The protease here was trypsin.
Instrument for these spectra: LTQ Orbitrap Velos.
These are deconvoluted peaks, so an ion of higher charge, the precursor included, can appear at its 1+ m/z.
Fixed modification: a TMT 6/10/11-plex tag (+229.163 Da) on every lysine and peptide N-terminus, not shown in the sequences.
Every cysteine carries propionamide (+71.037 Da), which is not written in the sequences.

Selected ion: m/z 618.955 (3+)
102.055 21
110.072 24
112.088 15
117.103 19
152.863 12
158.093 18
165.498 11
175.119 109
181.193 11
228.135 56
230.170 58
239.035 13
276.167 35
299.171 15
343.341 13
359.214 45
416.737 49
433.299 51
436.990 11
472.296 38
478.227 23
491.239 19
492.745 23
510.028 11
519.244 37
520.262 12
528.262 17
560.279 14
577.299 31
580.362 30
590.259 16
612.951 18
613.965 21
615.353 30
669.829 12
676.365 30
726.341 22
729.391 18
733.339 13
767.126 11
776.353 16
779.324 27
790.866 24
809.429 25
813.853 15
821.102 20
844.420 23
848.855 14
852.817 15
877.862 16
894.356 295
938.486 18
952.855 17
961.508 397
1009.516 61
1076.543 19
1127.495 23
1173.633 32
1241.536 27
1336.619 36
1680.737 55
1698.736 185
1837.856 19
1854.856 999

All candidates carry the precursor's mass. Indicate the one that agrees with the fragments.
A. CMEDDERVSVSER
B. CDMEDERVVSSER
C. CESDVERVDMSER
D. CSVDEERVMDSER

B. Totals of matched b and y ions: 11 for A, 14 for B, 4 for C and 5 for D.

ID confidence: 0.99
What each peak is: 1854.86 (precursor+); 961.51 (y8+); 894.36 (b5+); 175.12 (y1+); 230.17 (whole tag); 1680.74 (b12+); 416.74 (y7++); 519.24 (b2+); 1336.62 (y11+); 577.30 (y5+); 676.37 (y6+); 779.32 (b4+); 478.23 (y4+); 102.06 (immonium E); 1076.54 (y9+); 612.95 (precursor-H2O+++); 158.09 (y1-NH3+); 776.35 (b11++); 590.26 (b7++); 112.09 (immonium R-NH3)